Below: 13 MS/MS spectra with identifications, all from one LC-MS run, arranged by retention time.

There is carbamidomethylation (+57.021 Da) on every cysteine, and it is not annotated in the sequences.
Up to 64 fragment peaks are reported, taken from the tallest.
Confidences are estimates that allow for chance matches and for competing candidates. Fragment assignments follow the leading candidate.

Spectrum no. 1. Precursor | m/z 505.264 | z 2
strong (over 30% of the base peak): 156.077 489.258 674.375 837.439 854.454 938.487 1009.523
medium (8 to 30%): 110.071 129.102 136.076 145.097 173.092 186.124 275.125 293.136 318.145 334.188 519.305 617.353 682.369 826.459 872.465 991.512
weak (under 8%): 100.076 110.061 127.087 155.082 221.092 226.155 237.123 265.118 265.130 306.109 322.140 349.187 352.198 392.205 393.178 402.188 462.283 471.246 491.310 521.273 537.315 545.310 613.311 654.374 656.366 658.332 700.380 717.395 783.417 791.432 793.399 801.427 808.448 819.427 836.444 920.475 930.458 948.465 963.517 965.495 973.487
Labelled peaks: 156.077 = y1 | 293.136 = y2 | 392.205 = y3 | 489.258 = y4 | 617.353 = y5 | 674.375 = y6 | 837.439 = y7 | 938.487 = y8 | 173.092 = b2 | 393.178 = b4 | 521.273 = b5 | 717.395 = b7 | 854.454 = b8 | 275.125 = y2-H2O | 471.246 = y4-H2O | 920.475 = y8-H2O | 155.082 = b2-H2O | 318.145 = b3-H2O | 836.444 = b8-H2O | 145.097 = a2 | 826.459 = a8 | 1009.523 = precursor | 186.124 = internal-GK | 221.092 = internal-YG | 226.155 = internal-KP | 237.123 = internal-TY-CO | 265.118 = internal-TY | 322.140 = internal-TYG | 334.188 = internal-PVH | 349.187 = internal-YGK | 462.283 = internal-KPVH | 110.071 = H immonium | 136.076 = Y immonium
Sequence: ATYGKPVHH
Confidence in the match: 99%
PTMs: none
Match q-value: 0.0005
Measured neutral mass: 1008.513 Da
Stretches of unproven order: none

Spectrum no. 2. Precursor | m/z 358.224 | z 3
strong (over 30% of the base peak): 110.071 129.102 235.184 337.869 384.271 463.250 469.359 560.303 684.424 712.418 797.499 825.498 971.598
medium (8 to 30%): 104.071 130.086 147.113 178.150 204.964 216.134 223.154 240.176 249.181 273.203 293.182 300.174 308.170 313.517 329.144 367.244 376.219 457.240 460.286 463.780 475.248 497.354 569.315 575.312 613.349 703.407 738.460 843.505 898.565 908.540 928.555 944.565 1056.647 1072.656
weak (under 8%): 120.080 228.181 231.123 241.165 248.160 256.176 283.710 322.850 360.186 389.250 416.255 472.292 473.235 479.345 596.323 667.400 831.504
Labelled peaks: 147.113 = y1 | 248.160 = y2 | 613.349 = b5 | 712.418 = b6 | 825.498 = b7 | 463.780 = b8++ | 129.102 = y1-H2O | 130.086 = y1-NH3 | 797.499 = y7-H2O | 596.323 = b5-NH3 | 908.540 = b8-H2O | 684.424 = a6 | 1072.656 = precursor
Sequence: RTRQAVITK
Confidence in the match: 99%
PTMs: none
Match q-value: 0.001
Measured neutral mass: 1071.650 Da
Stretches of unproven order: R1-A5

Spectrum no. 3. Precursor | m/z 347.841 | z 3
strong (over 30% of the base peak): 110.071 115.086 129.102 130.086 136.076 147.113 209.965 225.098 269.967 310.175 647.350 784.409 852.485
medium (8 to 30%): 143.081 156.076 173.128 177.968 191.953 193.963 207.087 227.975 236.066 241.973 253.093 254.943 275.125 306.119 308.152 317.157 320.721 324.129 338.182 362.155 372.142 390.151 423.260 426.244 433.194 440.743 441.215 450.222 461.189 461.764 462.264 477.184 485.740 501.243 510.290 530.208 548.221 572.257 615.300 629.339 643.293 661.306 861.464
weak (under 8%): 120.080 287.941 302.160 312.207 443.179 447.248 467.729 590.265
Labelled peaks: 147.113 = y1 | 310.175 = y2 | 423.260 = y3 | 510.290 = y4 | 647.350 = y5 | 784.409 = y6 | 450.222 = y7++ | 485.740 = y8++ | 143.081 = b2 | 129.102 = y1-H2O | 130.086 = y1-NH3 | 629.339 = y5-H2O | 441.215 = y7-H2O++ | 115.086 = a2 | 207.087 = internal-HS-H2O | 225.098 = internal-HS | 253.093 = internal-DH | 275.125 = internal-HH | 324.129 = internal-ADH | 338.182 = internal-HSL | 362.155 = internal-HHS | 390.151 = internal-DHH | 461.189 = internal-ADHH | 477.184 = internal-DHHS | 501.243 = internal-HSLY | 110.071 = H immonium | 136.076 = Y immonium
Sequence: AADHHSLYK
Confidence in the match: 99%
PTMs: none
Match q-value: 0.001
Measured neutral mass: 1040.501 Da
Stretches of unproven order: none

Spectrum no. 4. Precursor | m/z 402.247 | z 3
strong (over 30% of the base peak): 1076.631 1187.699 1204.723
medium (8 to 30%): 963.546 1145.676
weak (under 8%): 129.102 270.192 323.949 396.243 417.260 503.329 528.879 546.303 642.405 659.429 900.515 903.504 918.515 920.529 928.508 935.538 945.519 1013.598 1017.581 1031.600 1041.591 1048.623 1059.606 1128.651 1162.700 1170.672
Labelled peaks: 503.329 = y4 | 659.429 = y5 | 935.538 = y7 | 1048.623 = y8 | 270.192 = b2 | 417.260 = b3 | 546.303 = b4 | 129.102 = y1-H2O | 642.405 = y5-NH3 | 918.515 = y7-NH3 | 1031.600 = y8-NH3 | 928.508 = b7-NH3 | 1041.591 = b8-NH3 | 396.243 = precursor-H2O+++ | 1204.723 = precursor
Sequence: RLFERSRIK
Confidence in the match: 90%
PTMs: none
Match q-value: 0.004
Measured neutral mass: 1203.719 Da
Stretches of unproven order: S6-K9

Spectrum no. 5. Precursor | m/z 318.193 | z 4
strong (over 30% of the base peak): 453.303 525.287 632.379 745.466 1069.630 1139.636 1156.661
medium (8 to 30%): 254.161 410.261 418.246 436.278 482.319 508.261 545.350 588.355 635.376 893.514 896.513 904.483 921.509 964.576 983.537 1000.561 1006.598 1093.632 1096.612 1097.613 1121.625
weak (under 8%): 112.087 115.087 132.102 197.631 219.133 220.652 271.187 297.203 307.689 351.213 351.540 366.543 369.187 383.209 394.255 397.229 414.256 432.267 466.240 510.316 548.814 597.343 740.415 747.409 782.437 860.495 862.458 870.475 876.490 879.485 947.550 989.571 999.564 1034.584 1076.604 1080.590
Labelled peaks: 132.102 = y1 | 219.133 = y2 | 745.466 = y6 | 860.495 = y7 | 254.161 = b2 | 410.261 = b3 | 525.287 = b4 | 782.437 = b6 | 351.213 = b8+++ | 999.564 = y8-NH3 | 1096.612 = y9-NH3 | 548.814 = y9-NH3++ | 508.261 = b4-NH3 | 383.209 = b6-NH3++ | 921.509 = b7-NH3 | 1034.584 = b8-NH3 | 1121.625 = b9-NH3 | 635.376 = precursor++ | 369.187 = internal-PRD | 414.256 = internal-TRR | 112.087 = R-NH3 immonium | 1097.613 = y9-NH3 iso1
Sequence: RPRDTRRISL
Confidence in the match: 99%
PTMs: none
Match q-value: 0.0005
Measured neutral mass: 1268.743 Da
Stretches of unproven order: R1-P2, T5-R6, R7-I8

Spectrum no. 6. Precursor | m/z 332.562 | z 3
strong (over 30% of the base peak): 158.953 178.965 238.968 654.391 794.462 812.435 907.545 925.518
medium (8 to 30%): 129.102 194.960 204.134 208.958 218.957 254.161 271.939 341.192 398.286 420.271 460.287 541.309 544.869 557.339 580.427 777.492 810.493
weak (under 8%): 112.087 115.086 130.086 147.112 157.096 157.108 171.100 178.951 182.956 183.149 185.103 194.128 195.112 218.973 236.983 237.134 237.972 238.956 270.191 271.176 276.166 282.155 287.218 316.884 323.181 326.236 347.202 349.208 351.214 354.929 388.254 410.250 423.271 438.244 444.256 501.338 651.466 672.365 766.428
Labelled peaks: 147.112 = y1 | 204.134 = y2 | 388.254 = y4 | 501.338 = y5 | 270.191 = b2 | 398.286 = b3 | 129.102 = y1-H2O | 130.086 = y1-NH3 | 112.087 = R-NH3 immonium
Sequence: RLKPLAIGK
Confidence in the match: 90%
PTMs: none
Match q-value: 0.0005
Measured neutral mass: 994.664 Da
Stretches of unproven order: R1-L2, A6-I7

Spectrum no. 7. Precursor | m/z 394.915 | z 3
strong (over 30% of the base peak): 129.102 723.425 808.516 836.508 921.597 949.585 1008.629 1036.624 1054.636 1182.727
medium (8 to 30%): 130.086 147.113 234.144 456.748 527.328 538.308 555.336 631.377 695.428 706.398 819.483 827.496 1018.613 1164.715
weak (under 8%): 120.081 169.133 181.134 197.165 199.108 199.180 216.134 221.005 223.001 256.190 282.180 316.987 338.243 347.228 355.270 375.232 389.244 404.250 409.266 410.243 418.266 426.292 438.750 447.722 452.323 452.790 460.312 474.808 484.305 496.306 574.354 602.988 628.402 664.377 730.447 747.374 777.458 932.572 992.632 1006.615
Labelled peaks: 147.113 = y1 | 234.144 = y2 | 347.228 = y3 | 460.312 = y4 | 628.402 = y6 | 426.292 = b3 | 555.336 = b4 | 723.425 = b6 | 836.508 = b7 | 949.585 = b8 | 1036.624 = b9 | 129.102 = y1-H2O | 130.086 = y1-NH3 | 216.134 = y2-H2O | 409.266 = b3-NH3 | 538.308 = b4-NH3 | 706.398 = b6-NH3 | 819.483 = b7-NH3 | 410.243 = b7-NH3++ | 932.572 = b8-NH3 | 1018.613 = b9-H2O | 695.428 = a6 | 808.516 = a7 | 921.597 = a8 | 1008.629 = a9 | 1182.727 = precursor | 282.180 = internal-PAL
Sequence: RIREPALLSK
Confidence in the match: 99%
PTMs: none
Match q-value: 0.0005
Measured neutral mass: 1181.723 Da
Stretches of unproven order: R1-R3, P5-A6
Apparently also in the isolation window: KILPVGGIKEK/3 at m/z 394.59, with 355.270 = b3 | 404.250 = y3 | 452.323 = b4 | 574.354 = y5 | 631.377 = y6 | 730.447 = y7 | 827.496 = y8

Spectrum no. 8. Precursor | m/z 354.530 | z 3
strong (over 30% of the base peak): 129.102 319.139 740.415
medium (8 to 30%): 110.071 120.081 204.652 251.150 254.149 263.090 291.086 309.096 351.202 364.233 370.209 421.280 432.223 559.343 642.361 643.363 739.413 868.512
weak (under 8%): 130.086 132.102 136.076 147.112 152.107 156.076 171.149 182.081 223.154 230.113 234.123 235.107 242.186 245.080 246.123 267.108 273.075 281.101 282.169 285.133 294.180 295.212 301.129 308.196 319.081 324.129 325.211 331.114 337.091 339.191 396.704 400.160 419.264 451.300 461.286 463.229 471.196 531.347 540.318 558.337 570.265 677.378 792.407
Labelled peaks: 147.112 = y1 | 294.180 = y2 | 540.318 = y4 | 677.378 = y5 | 339.191 = y5++ | 792.407 = y6 | 396.704 = y6++ | 432.223 = y7++ | 129.102 = y1-H2O | 130.086 = y1-NH3 | 171.149 = a2 | 242.186 = a3 | 110.071 = H immonium | 120.081 = F immonium
Sequence: VVADHFVFK
Confidence in the match: 90%
PTMs: none
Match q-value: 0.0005
Measured neutral mass: 1060.568 Da
Stretches of unproven order: F6-V7

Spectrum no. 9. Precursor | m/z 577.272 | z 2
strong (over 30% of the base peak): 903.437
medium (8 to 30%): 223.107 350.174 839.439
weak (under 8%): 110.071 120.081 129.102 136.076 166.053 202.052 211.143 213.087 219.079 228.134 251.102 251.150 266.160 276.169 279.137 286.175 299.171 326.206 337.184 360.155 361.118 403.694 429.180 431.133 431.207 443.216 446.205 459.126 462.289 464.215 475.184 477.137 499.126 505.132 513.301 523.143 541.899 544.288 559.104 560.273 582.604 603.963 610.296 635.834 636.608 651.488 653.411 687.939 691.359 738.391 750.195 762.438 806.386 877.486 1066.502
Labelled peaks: 166.053 = y1 | 431.207 = y3 | 544.288 = y4 | 691.359 = y5 | 806.386 = y6 | 403.694 = y6++ | 903.437 = y7 | 1066.502 = y8 | 251.102 = b2 | 839.439 = y7-CH4SO | 443.216 = y7-H2O++ | 223.107 = a2 | 213.087 = internal-PD | 251.150 = internal-LH | 266.160 = internal-HK | 360.155 = internal-PDF | 610.296 = internal-PDFLH | 738.391 = internal-PDFLHK | 110.071 = H immonium | 120.081 = F immonium | 136.076 = Y immonium
Sequence: SYPDFLHKM(ox)
Confidence in the match: 99%
PTMs: oxidation on M9
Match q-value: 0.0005
Measured neutral mass: 1152.529 Da
Stretches of unproven order: H7-K8

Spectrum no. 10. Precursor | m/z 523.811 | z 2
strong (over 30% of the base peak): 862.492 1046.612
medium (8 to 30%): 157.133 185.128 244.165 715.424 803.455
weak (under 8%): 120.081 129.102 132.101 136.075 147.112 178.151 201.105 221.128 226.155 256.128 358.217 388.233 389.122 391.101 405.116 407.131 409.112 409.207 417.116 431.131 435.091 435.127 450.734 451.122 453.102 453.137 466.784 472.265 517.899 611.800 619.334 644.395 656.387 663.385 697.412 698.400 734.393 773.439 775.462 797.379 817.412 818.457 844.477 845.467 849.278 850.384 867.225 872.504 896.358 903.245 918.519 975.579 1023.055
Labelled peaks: 147.112 = y1 | 244.165 = y2 | 715.424 = y6 | 358.217 = y6++ | 862.492 = y7 | 975.579 = y8 | 185.128 = b2 | 656.387 = b6 | 803.455 = b7 | 129.102 = y1-H2O | 226.155 = y2-H2O | 698.400 = y6-NH3 | 845.467 = y7-NH3 | 157.133 = a2 | 775.462 = a7 | 1046.612 = precursor | 472.265 = internal-FPRA | 120.081 = F immonium
Sequence: AIFPRAFPK
Confidence in the match: 99%
PTMs: none
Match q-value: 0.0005
Measured neutral mass: 1045.607 Da
Stretches of unproven order: P4-A6

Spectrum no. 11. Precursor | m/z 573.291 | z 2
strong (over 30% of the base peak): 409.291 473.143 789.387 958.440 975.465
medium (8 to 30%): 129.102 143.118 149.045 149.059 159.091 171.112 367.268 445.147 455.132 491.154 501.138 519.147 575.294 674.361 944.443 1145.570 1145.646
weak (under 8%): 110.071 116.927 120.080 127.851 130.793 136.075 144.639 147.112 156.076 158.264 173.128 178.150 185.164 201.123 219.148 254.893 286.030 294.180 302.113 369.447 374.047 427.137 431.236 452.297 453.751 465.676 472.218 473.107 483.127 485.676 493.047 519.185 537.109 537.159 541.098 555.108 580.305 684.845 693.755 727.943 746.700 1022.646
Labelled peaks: 147.112 = y1 | 294.180 = y2 | 431.236 = y3 | 575.294 = y5 | 674.361 = y6 | 789.387 = y7 | 975.465 = y8 | 171.112 = b2 | 472.218 = b4 | 129.102 = y1-H2O | 958.440 = y8-NH3 | 143.118 = a2 | 1145.570 = precursor | 302.113 = internal-WD | 110.071 = H immonium | 120.080 = F immonium | 159.091 = W immonium
Sequence: AVWDVGSHFK
Confidence in the match: 99%
PTMs: none
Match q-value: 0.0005
Measured neutral mass: 1144.567 Da
Stretches of unproven order: A1-V2, G6-S7

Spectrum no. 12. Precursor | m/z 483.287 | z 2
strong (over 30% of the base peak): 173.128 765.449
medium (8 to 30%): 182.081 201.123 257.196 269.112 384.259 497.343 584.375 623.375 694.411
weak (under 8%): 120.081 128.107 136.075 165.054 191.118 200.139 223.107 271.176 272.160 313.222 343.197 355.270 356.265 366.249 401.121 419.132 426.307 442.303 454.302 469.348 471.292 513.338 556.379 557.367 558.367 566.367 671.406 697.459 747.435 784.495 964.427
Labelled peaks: 182.081 = y1 | 269.112 = y2 | 623.375 = y5 | 694.411 = y6 | 765.449 = y7 | 201.123 = b2 | 272.160 = b3 | 343.197 = b4 | 471.292 = b5 | 584.375 = b6 | 697.459 = b7 | 784.495 = b8 | 747.435 = y7-H2O | 566.367 = b6-H2O | 173.128 = a2 | 556.379 = a6 | 200.139 = internal-AK | 271.176 = internal-AAK | 313.222 = internal-AKI | 355.270 = internal-KIL | 384.259 = internal-IAAK | 426.307 = internal-AKIL | 442.303 = internal-KILS | 136.075 = Y immonium
Sequence: SIAAKILSY
Confidence in the match: 99%
PTMs: none
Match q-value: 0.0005
Measured neutral mass: 964.559 Da
Stretches of unproven order: S1-I2

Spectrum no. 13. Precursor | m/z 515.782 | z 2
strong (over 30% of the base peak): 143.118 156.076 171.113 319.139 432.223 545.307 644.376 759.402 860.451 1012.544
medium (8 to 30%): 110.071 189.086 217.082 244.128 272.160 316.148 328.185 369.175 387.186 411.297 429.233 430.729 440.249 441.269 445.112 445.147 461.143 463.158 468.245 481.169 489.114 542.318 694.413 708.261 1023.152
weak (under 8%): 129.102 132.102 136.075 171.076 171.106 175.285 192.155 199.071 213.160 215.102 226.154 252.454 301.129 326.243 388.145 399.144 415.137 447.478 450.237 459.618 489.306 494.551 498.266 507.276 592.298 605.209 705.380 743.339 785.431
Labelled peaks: 156.076 = y1 | 319.139 = y2 | 432.223 = y3 | 545.307 = y4 | 644.376 = y5 | 759.402 = y6 | 860.451 = y7 | 430.729 = y7++ | 171.113 = b2 | 272.160 = b3 | 387.186 = b4 | 301.129 = y2-H2O | 369.175 = b4-H2O | 468.245 = b5-H2O | 694.413 = b7-H2O | 143.118 = a2 | 189.086 = internal-TD-CO | 199.071 = internal-TD-H2O | 213.160 = internal-VI | 215.102 = internal-DV | 217.082 = internal-TD | 316.148 = internal-TDV | 326.243 = internal-VIL | 328.185 = internal-DVI | 429.233 = internal-LTDV | 441.269 = internal-DVIL | 489.306 = internal-VILY | 110.071 = H immonium | 136.075 = Y immonium
Sequence: GLTDVILYH
Confidence in the match: 99%
PTMs: none
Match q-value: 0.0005
Measured neutral mass: 1029.549 Da
Stretches of unproven order: G1-L2

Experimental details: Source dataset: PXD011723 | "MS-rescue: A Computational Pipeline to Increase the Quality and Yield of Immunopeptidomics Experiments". Source species: Homo sapiens. Immunopeptidomics of the Jurkat T-cell leukemia line, in which HLA class I peptides were isolated after cell lysis with different detergents at concentrations above or below their critical micelle concentration. The data serve to test a computational pipeline that refines peptide-spectrum assignment using the HLA allele binding specificities of the cell line. The samples were not digested with a protease. Note that the instrument was Orbitrap Fusion Lumos.